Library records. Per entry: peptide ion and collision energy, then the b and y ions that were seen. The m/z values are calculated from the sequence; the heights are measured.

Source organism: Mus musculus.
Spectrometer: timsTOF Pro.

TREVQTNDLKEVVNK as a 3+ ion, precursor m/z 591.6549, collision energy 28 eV
[307.6665,628] = b5(2+);[358.7187,537] = y6(2+)
[360.2242,661] = y3;[387.1987,537] = b3
[415.2607,843] = y7(2+);[459.2926,455] = y4
[472.7253,364] = b8(2+);[472.7742,372] = y8(2+)
[486.2671,91] = b4;[529.2673,430] = b9(2+)
[580.3195,958] = y10(2+);[588.3351,942] = y5
[593.3148,793] = b10(2+);[614.3256,380] = b5
[644.3488,868] = y11(2+);[657.8361,611] = b11(2+)
[693.8830,182] = y12(2+);[707.3702,1000] = b12(2+)
[715.3734,405] = b6;[716.4301,595] = y6
[756.9045,711] = b13(2+);[758.4043,529] = y13(2+)
[813.9259,554] = b14(2+);[829.4163,364] = b7
[829.5142,347] = y7;[944.4432,711] = b8
[944.5411,355] = y8;[1057.5272,405] = b9
[1058.5841,322] = y9

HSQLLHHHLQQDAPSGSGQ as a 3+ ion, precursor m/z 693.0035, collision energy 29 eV
[466.2408,845] = b4;[495.7545,598] = b8(2+)
[532.2361,433] = y6;[603.2733,680] = y7
[616.3258,835] = b10(2+);[716.3839,402] = b6
[773.3871,711] = b13(2+);[846.3588,371] = y9
[853.4427,392] = b7;[865.4295,516] = b15(2+)
[893.9402,1000] = b16(2+);[926.9561,639] = y17(2+)
[937.4562,897] = b17(2+);[965.9670,691] = b18(2+)
[970.4721,309] = y18(2+)

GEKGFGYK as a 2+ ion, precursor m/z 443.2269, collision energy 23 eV
[310.1761,440] = y2;[367.1976,571] = y3
[372.1878,303] = b4;[514.2660,435] = y4
[571.2875,1000] = y5;[576.2776,601] = b6
[699.3824,357] = y6;[739.3409,143] = b7

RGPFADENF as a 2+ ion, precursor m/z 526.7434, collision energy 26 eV
[409.1718,160] = y3;[458.2510,837] = b4
[524.1987,210] = y4;[529.2881,1000] = b5
[644.3151,985] = b6;[773.3577,955] = b7
[887.4006,740] = b8

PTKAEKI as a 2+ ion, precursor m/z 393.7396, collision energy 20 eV
[327.2027,134] = b3;[389.2395,287] = y3
[398.2398,344] = b4;[460.2766,146] = y4
[527.2824,529] = b5;[588.3715,1000] = y5
[655.3774,490] = b6;[689.4192,841] = y6

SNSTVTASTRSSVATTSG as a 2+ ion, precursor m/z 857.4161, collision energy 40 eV
[365.1667,857] = y4;[390.1619,452] = b4
[436.2038,322] = y5;[489.2303,143] = b5
[535.2722,810] = y6;[590.2780,798] = b6
[622.3043,821] = y7;[661.3151,798] = b7
[709.3363,238] = y8;[748.3472,488] = b8
[849.3948,798] = b9;[865.4374,702] = y9
[966.4850,1000] = y10;[1005.4960,560] = b10
[1053.5171,607] = y11

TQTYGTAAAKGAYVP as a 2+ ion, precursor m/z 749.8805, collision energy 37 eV
[331.1612,1000] = b3;[494.2245,558] = b4
[506.2609,686] = y5;[652.2937,500] = b6
[705.3930,419] = y7;[776.4301,105] = y8
[794.3679,651] = b8;[847.4672,244] = y9
[865.4050,686] = b9;[993.5000,105] = b10
[1005.5364,430] = y11

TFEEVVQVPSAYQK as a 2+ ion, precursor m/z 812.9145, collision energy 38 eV
[378.1660,466] = b3;[438.2347,194] = y3
[507.2086,670] = b4;[606.2770,515] = b5
[693.3566,1000] = y6;[705.3454,306] = b6
[792.4250,398] = y7;[833.4040,238] = b7
[920.4836,607] = y8;[932.4724,228] = b8
[1019.5520,500] = y9

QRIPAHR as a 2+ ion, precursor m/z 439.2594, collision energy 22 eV
[312.1779,971] = y2;[383.2150,1000] = y3
[480.2677,706] = y4;[495.3038,824] = b4
[566.3409,921] = b5;[593.3518,471] = y5
[703.3998,235] = b6;[749.4529,235] = y6

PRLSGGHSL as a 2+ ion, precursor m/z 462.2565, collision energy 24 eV
[454.2773,398] = b4;[511.2987,336] = b5
[568.3202,1000] = b6;[670.3519,359] = y7
[705.3791,586] = b7;[826.4530,477] = y8

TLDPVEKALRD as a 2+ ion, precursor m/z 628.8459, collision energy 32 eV
[330.1660,1000] = b3;[474.2671,739] = y4
[526.2872,1000] = b5;[602.3621,587] = y5
[731.4046,826] = y6;[830.4730,522] = y7
[854.4618,957] = b8;[927.5258,804] = y8
[1042.5527,674] = y9

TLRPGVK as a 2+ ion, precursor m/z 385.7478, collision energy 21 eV
[371.2401,413] = b3;[400.2554,696] = y4
[468.2929,413] = b4;[525.3143,1000] = b5
[556.3566,826] = y5;[624.3828,652] = b6
[669.4406,543] = y6

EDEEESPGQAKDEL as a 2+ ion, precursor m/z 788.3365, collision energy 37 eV
[374.1194,627] = b3;[503.1620,1000] = b4
[504.2664,255] = y4;[632.2046,894] = b5
[719.2366,627] = b6;[760.3835,255] = y7
[857.4363,468] = y8;[944.4683,596] = y9
[1073.5110,989] = y10